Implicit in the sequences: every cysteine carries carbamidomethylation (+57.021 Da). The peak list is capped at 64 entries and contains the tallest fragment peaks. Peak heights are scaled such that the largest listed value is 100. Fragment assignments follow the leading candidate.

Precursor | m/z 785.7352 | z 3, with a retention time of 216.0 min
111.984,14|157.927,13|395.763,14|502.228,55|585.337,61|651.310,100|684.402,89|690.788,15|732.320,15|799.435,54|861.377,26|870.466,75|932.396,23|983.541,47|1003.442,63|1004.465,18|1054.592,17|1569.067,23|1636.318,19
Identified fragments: 585.337 [y5], 684.402 [y6], 799.435 [y7], 870.466 [y8], 983.541 [y9], 1054.592 [y10], 732.320 [b6], 861.377 [b7], 932.396 [b8], 1003.442 [b9], 502.228 [b9 2+], 651.310 [b12 2+]
Best hit: ARPEDYEAALNAALADVPELAR, probable
PTMs: none | Chemical formula: C102H163N29O35 | Calculated monoisotopic mass: 2354.1866 Da | Error: -1.2 ppm | Bonds covered: 10 of 21 | Residues the ladder does not order: A1-Y6, L10-A12, P18-R22

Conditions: The sample comes from Homo sapiens. Conditions of this sample: strain: HUVEC (primary human umbilical vein endothelial cells); material: endothelial cells; extract: cytoplasmic protein fraction; treatment: untreated control; method: Q Exactive, data-dependent acquisition, label-free. Fragmentation by HCD.